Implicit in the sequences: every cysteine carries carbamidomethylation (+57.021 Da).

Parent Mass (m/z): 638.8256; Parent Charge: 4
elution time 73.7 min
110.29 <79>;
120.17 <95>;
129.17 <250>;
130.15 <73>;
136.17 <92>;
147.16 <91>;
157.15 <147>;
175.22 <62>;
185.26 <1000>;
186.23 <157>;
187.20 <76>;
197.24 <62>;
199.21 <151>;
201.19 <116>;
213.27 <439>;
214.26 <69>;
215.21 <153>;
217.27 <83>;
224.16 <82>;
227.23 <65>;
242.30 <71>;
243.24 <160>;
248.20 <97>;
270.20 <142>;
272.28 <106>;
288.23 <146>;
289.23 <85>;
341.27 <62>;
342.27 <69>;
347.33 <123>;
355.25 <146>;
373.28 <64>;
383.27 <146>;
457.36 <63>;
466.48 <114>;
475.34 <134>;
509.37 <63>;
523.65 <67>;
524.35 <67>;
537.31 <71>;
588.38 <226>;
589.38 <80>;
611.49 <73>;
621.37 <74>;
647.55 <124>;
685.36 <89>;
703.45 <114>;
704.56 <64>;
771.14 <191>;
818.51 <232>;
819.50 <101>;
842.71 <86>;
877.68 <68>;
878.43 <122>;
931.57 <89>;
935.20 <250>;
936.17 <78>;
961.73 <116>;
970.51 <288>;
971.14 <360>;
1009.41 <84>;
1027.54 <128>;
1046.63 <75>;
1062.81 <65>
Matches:
#1 VLESAIANAE(+14.02)HNDGADIDDLKVTK (confidence 75%)
#2 VLESAIANAEHND(+14.02)GADIDDLKVTK (confidence 5%)
These differ only in where the modification sits.
Precursor neutral mass: 2551.273 Da
What each peak is (first sequence): y_1 147.16, y_2 248.20, y_3 347.33, y_4 475.34, y_5 588.38, y_6 703.45, y_7 818.51, y_8 931.57, y_8^2 466.48, y_9 1046.63, y_14^2 771.14, y_15^2 842.71, y_16^2 878.43, y_17^2 935.20, y_18^2 970.51, y_18^3 647.55, y_20^2 1062.81, b_2 213.27, b_3 342.27, y_1-18 129.17, y_4-18 457.36, y_18-18^2 961.73, a_2 185.26, y_6-18 or y_19^3 685.36, imm H 110.29, y_5 isotope 589.38, y_6 isotope 704.56, y_7 isotope 819.50

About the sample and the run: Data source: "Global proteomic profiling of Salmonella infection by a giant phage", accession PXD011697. Source species: Salmonella phage SPN3US. Sample details: material: cells; medium: M9CA medium with glucose. enzyme=trypsin. The measurements were made on Orbitrap Fusion Lumos. Expect fragment mass errors of up to 0.5 m/z.